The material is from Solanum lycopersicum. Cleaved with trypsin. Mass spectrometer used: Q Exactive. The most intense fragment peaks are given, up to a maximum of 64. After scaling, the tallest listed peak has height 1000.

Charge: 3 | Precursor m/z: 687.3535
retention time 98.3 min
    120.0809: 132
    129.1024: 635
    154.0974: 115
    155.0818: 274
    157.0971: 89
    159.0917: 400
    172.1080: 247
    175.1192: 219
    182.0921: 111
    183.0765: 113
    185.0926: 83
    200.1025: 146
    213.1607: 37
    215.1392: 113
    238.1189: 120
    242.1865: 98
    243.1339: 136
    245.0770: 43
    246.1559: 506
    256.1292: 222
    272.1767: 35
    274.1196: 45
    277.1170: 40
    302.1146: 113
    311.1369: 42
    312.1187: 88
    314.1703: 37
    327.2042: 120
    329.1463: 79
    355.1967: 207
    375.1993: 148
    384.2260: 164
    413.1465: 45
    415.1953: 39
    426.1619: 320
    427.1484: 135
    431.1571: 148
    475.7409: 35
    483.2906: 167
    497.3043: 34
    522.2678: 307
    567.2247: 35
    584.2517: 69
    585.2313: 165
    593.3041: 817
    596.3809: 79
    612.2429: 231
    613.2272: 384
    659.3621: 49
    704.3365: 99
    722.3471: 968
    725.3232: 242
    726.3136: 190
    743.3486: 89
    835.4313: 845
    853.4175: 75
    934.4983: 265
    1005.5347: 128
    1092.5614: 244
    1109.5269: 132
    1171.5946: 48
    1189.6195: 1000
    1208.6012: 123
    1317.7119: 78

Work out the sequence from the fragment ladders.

The uncharged mass of the precursor at m/z 687.3535 (3+) is 2059.039 Da.

The y series is read from the C-terminus and starts from water plus a proton (19.018):
y1 175.1192: +156.1014 = R
y2 246.1559: +71.0367 = A
y3 375.1993: +129.0434 = E
y4 522.2678: +147.0685 = F
y5 593.3041: +71.0363 = A
y6 722.3471: +129.0430 = E
y7 835.4313: +113.0842 = L/I
y8 934.4983: +99.0670 = V
y9 1005.5347: +71.0364 = A
y10 1092.5614: +87.0267 = S
y11 1189.6195: +97.0581 = P
y12 1317.7119: +128.0924 = K
MH+ - last y ion: 742.33 = unidentified residues

b series, reading in from the N-terminus, initial value a proton (1.007):
b2 200.1025: +199.0952 = tentatively A + Q, order unknown
b3 329.1463: +129.0438 = E

Between the cleavages of b 329.1463 and y 1317.7119, by the precursor mass: 414.20 = unidentified residues

These singly charged ions give only part of the sequence: {199.0952}E{414.20}KPSAVLEAFEAR. Any L could be I.

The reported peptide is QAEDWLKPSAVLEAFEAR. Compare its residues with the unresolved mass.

199.0952 = QA (calculated 199.096)
414.20 = DWL (calculated 414.190)
Total: 2059.037 Da calculated, 2059.039 Da from the precursor.

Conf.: 99%
Labelled peaks: 1189.6195 is y11, 722.3471 is y6, 835.4313 is y7, 593.3041 is y5, 246.1559 is y2, 159.0917 is imm. W, 613.2272 is b5-NH3, 426.1619 is b4-H2O, 522.2678 is y4, 934.4983 is y8, 172.1080 is a2, 1092.5614 is y10, 725.3232 is b6-H2O, 612.2429 is b5-H2O, 256.1292 is int(PSA), 175.1192 is y1, 355.1967 is int(PSAV), 726.3136 is b6-NH3, 384.2260 is int(KPSA), 431.1571 is int(EDW), 375.1993 is y3, 200.1025 is b2, 243.1339 is int(LE), 427.1484 is b4-NH3, 1109.5269 is b10-NH3, 120.0809 is imm. F, 1005.5347 is y9, 1208.6012 is b11-NH3, 238.1189 is int(PSA-H2O), 215.1392 is int(LE-CO), 302.1146 is int(DW), 183.0765 is b2-NH3, 182.0921 is b2-H2O, 704.3365 is y6-H2O, 242.1865 is int(LK), 157.0971 is int(PS-CO), 312.1187 is b3-NH3, 185.0926 is int(PS), 329.1463 is b3, 1317.7119 is y12, 853.4175 is b7-H2O, 659.3621 is y12^2+, 413.1465 is int(EDW-H2O), 274.1196 is int(DW-CO), 245.0770 is int(ED), 311.1369 is b3-H2O, 277.1170 is int(FE), 415.1953 is int(DWL), 314.1703 is int(LEA), 213.1607 is int(VL), 475.7409 is b8-H2O^2+